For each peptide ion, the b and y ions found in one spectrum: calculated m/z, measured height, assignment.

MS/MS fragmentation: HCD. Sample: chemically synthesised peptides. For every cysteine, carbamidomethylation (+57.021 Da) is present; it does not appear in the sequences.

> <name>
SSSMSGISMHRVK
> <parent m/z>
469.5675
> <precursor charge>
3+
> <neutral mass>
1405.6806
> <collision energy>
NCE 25
       M/Z      Abund        ion
   147.113         22         y1
   175.071        170         b2
   246.181          6         y2
   262.103         19         b3
   270.174          5       y4^2
   335.694          3       y5^2
   379.211         22       y6^2
   393.144          3         b4
   402.282         16         y3
   435.753          9       y7^2
   464.263         78       y8^2
   507.779        305       y9^2
   539.341         32         y4
   573.300        197      y10^2
   616.816        999      y11^2
   630.795          3      b12^2
   660.332        194      y12^2
   670.382         15         y5
   757.414         52         y6
   927.519          9         y8
  1014.551         23         y9
$$$$

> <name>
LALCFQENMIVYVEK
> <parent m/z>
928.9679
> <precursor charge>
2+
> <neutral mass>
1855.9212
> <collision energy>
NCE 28
       M/Z      Abund        ion
   147.113        184         y1
   185.128        405         b2
   276.155        479         y2
   298.213        352         b3
   375.224        479         y3
   458.243        256         b4
   538.287        999         y4
   605.312         93         b5
   637.356        632         y5
   750.440        161         y6
   780.365        398      y12^2
   836.907        344      y13^2
   862.413         64         b7
   881.480        226         y7
   995.523        491         y8
  1107.496        186         b9
  1124.566        739         y9
  1220.580         65        b10
  1252.624        731        y10
  1399.693        722        y11
$$$$

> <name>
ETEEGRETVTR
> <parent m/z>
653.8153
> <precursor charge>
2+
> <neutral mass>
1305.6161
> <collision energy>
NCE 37
       M/Z      Abund        ion
   175.119        999         y1
   231.098        246         b2
   276.167        278         y2
   360.140         86         b3
   375.235        147         y3
   409.728        847       y7^2
   474.249        667       y8^2
   476.283        442         y4
   538.770        112       y9^2
   589.294        834      y10^2
   605.325        363         y5
   702.305        155         b6
   932.396        150         b8
  1031.464        164         b9
  1132.512        155        b10
$$$$

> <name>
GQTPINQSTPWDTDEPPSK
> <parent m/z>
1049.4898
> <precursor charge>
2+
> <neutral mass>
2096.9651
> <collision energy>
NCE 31
       M/Z      Abund        ion
   147.113         29         y1
   186.087        146         b2
   234.145         94         y2
   287.135         90         b3
   331.198        135         y3
   428.250        999         y4
   497.272         31         b5
   557.293        168         y5
   611.315         27         b6
   672.320         37         y6
   739.373         43         b7
   773.368        100         y7
   826.405         36         b8
   888.395        102         y8
   906.426        155      y16^2
   927.453         36         b9
   956.950         49      y17^2
  1171.527        501        y10
  1272.574        160        y11
  1359.606        211        y12
  1487.665         40        y13
  1601.708         92        y14
  1811.845         33        y16
$$$$

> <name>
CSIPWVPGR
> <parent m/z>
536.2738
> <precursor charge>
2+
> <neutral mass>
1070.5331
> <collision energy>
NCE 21
       M/Z      Abund        ion
   175.119          8         y1
   248.070        106         b2
   329.193        188         y3
   356.200        151       y6^2
   361.154        320         b3
   412.742         63       y7^2
   428.262         35         y4
   614.341         35         y5
   644.286         10         b5
   711.394        999         y6
   743.354         48         b6
   824.478         47         y7
$$$$

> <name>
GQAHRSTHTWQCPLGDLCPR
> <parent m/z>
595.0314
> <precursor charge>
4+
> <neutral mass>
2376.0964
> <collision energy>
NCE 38
       M/Z      Abund        ion
   175.119        155         y1
   186.087         87         b2
   257.124         14         b3
   272.172        188         y2
   430.874         78      b11^3
   432.202        137         y3
   438.215        107       b8^2
   488.739        220       b9^2
   545.286        593         y4
   550.284         57         b5
   573.271         77      b15^3
   581.779        228      b10^2
   645.808        385      b11^2
   660.313        158         y5
   717.335        999         y6
   725.823        126      b12^2
   738.364         52         b7
   830.419        139         y7
   875.423         84         b8
   927.472        177         y8
   976.471         47         b9
  1162.550         19        b10
$$$$

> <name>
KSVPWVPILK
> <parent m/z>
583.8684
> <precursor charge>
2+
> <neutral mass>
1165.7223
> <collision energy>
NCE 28
       M/Z      Abund        ion
   147.113        106         y1
   216.134         67         b2
   260.197        106         y2
   315.203        295         b3
   349.205          8       b6^2
   373.281          7         y3
   397.732         42       b7^2
   412.255          7         b4
   426.771        134       y7^2
   454.274          6       b8^2
   470.334        426         y4
   476.305         59       y8^2
   510.816          3       b9^2
   569.402         52         y5
   598.335         14         b5
   697.403        112         b6
   755.481         51         y6
   794.456          5         b7
   852.534        999         y7
   907.540        108         b8
   951.603        110         y8
  1020.624         82         b9
  1038.635        213         y9
$$$$

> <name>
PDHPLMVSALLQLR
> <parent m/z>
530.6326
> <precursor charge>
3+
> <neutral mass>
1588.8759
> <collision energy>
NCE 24
       M/Z      Abund        ion
   175.119         41         y1
   208.634          5       y3^2
   265.176         80       y4^2
   280.645         79       b5^2
   288.203         92         y2
   321.719        148       y5^2
   346.165        186       b6^2
   350.146         60         b3
   357.237         40       y6^2
   395.699        148       b7^2
   400.753         75       y7^2
   416.262        510         y3
   439.215        163       b8^2
   450.287         27       y8^2
   474.734        235       b9^2
   529.346        999         y4
   531.276        192      b10^2
   560.283        155         b5
   587.818         24      b11^2
   620.876         17      y11^2
   642.430        568         y5
   651.847         16      b12^2
   691.323        428         b6
   713.467        291         y6
   790.392        248         b7
   800.499        543         y7
   877.424        112         b8
   899.567         90         y8
   948.461        331         b9
  1030.608         34         y9
  1061.545        123        b10
$$$$

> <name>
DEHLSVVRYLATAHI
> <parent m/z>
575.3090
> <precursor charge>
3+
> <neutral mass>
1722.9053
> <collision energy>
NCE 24
       M/Z      Abund        ion
   132.102        109         y1
   245.077         97         b2
   269.161        199         y2
   340.198         23         y3
   382.136        529         b3
   441.246         37         y4
   468.749         99       b8^2
   472.769         39       y8^2
   495.220        262         b4
   512.283         73         y5
   571.838        143      y10^2
   582.252         50         b5
   606.822        211      b10^2
   615.354        999      y11^2
   625.367         27         y6
   642.341        138      b11^2
   671.896        908      y12^2
   692.865        230      b12^2
   728.383        202      b13^2
   740.425        335      y13^2
   788.430         43         y7
   796.913        139      b14^2
$$$$

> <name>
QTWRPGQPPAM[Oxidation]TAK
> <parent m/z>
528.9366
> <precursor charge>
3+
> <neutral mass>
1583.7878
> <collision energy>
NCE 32
       M/Z      Abund        ion
   147.113        286         y1
   218.150         96         y2
   230.114         41         b2
   317.665         95       y6^2
   319.198         45         y3
   363.688         24       b6^2
   366.191        971       y7^2
   537.270        161         y5
   634.323        822         y6
   678.348        509      y12^2
   719.848         40      b13^2
   726.368        319         b6
   728.872        251      y13^2
   731.376        999         y7
   854.427        222         b7
  1013.508         39        y10
$$$$

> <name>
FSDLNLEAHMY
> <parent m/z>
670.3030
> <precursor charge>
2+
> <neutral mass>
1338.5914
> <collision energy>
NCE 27
       M/Z      Abund        ion
   182.081         72         y1
   235.108        390         b2
   313.122        113         y2
   350.135        960         b3
   450.181        489         y3
   463.219        105         b4
   495.739         20       y8^2
   514.246        180       b9^2
   521.218        393         y4
   577.262        115         b5
   579.766         25      b10^2
   596.769         17      y10^2
   650.260        707         y5
   690.346         88         b6
   763.344        601         y6
   819.388         41         b7
   877.387        999         y7
   890.425         33         b8
   990.471        387         y8
  1027.484         94         b9
  1105.498        772         y9
  1192.530        549        y10
$$$$

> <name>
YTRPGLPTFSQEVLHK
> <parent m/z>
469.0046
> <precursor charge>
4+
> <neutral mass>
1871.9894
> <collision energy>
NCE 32
       M/Z      Abund        ion
   147.113        281         y1
   209.127         24       y5^3
   265.118         45         b2
   284.172        456         y2
   288.150         38       b5^2
   329.847         36       y8^3
   344.692        121       b6^2
   377.216         35       y6^2
   393.219        127       b7^2
   395.880        231      y10^3
   397.256        339         y3
   420.732        111       y7^2
   421.219        245         b3
   443.743         94       b8^2
   494.267        208       y8^2
   496.324        261         y4
   544.790        134       y9^2
   560.793         31      b10^2
   570.649         41      y15^3
   575.294        999         b5
   576.302        255      b15^3
   593.317        363      y10^2
   625.367        310         y5
   678.370         34      y12^2
   688.378        910         b6
   753.425        197         y6
   840.457        378         y7
   886.478         89         b8
   987.526        187         y8
  1088.573        129         y9
$$$$

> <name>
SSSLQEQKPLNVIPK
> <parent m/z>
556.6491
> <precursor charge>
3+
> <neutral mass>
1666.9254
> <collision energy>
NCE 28
       M/Z      Abund        ion
   147.113        181         y1
   175.071        390         b2
   244.166        739         y2
   262.103         56         b3
   357.250         63         y3
   375.187         41         b4
   390.753         94       y7^2
   454.800         51       y8^2
   503.246         28         b5
   518.829         70       y9^2
   570.361         32         y5
   583.351        178      y10^2
   647.380        390      y11^2
   656.349         65      b12^2
   703.922        266      y12^2
   747.438        999      y13^2
   780.498        202         y7
   790.954        176      y14^2
$$$$